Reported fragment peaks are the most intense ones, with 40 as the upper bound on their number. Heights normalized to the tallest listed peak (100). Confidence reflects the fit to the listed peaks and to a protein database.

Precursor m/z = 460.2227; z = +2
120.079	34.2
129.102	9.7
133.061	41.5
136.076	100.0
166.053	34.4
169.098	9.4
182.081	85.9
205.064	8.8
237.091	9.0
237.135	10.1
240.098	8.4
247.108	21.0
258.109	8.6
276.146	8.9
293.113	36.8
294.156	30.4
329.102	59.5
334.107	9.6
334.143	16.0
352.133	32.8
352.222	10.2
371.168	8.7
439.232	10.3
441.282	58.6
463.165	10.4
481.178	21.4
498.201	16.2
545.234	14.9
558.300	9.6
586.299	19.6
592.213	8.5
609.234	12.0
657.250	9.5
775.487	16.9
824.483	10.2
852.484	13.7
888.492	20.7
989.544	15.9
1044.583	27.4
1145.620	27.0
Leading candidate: FPAAQAPAM[+15.9949] - fairly confident, 90%
Mods: oxidation on M9
Formula: C41H62N10O12S
Calculated mass: 918.4269 Da
Precursor error: +4.2 ppm
Cleavages seen: 3 of 8
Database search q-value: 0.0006
Taxon: Homo sapiens
Observed mass: 918.431 Da
Residues whose order the peaks leave open: F1-A6
Annotated peaks: immonium F 120.079, y1+ 166.053, y2+ 237.091, y3+ 334.143, a6+ 558.300, b6+ 586.299

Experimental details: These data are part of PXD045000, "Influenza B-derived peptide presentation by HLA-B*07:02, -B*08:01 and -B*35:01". Source organism: Homo sapiens. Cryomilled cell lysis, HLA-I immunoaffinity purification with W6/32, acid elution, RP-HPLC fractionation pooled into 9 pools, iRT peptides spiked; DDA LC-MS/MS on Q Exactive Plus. Sample details: strain: C1R.B*35:01; material: B-lymphoblastoid cells; genotype: transfected with HLA-B*35:01; treatment: uninfected; extract: HLA class I peptides immunopurified with W6/32 antibody; fraction: pool 5. The peptides under study were measured in the absence of a protease digestion step.